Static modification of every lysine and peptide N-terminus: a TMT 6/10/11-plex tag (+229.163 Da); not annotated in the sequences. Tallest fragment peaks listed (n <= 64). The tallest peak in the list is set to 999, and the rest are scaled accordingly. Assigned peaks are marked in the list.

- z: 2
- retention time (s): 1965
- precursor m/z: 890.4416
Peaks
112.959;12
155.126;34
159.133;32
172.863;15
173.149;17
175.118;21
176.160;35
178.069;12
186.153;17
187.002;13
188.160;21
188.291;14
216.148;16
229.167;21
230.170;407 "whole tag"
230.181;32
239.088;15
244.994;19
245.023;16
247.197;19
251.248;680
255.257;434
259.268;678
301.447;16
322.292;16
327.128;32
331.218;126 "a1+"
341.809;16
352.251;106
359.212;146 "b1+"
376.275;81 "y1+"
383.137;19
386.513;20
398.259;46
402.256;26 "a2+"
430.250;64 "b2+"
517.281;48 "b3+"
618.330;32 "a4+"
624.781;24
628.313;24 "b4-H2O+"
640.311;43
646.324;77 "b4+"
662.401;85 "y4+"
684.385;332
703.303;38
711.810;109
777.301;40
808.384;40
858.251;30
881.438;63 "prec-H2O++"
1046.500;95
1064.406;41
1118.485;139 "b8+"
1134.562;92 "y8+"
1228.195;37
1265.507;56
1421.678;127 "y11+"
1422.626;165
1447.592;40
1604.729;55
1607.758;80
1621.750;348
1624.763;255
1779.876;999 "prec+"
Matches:
- EASEYATDSAQK and a sodium ion in place of a proton (+21.982 Da), position not fixed by the fragments, strong, 90%
Measured neutral mass: 1778.869 Da

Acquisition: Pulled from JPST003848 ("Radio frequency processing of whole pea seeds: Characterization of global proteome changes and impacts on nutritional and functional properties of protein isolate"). Sample species: Lathyrus oleraceus subsp. oleraceus. For digestion, trypsin was used. Instrument: Q Exactive.